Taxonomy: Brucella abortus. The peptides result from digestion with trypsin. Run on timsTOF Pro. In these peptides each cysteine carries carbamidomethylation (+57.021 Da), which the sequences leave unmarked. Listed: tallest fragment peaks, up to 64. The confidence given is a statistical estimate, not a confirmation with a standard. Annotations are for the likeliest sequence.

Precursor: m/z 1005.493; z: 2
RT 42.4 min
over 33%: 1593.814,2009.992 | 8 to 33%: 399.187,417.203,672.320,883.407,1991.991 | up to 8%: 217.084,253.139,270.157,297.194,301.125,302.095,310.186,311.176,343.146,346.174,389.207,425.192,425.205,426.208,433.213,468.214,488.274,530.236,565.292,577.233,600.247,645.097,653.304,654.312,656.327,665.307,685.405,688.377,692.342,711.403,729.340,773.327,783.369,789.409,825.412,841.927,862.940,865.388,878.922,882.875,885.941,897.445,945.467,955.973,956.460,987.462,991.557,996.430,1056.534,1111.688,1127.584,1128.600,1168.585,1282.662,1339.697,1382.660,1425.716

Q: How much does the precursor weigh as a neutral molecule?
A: With 1.00728 as the proton mass, (m/z − 1.00728) × 2 = 2008.971 Da.

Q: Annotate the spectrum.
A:
ion	m/z
y3	425.205
y5	653.304
y7	883.407
y10	1168.585
y13	1425.716
y15	1593.814
y18++	955.973
b4	417.203
b7	672.320
b8	729.340
b12	1127.584
y7-H2O	865.388
b4-H2O	399.187
b7-H2O	654.312
b14-H2O	1339.697
a4	389.207
precursor	2009.992

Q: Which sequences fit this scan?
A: VTSEPASGLTALTEDLDYK (prob. 0.90)

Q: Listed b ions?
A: b4, b7, b8 and b12.

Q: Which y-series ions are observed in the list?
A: y3, y5, y7, y10, y13, y15 and y18.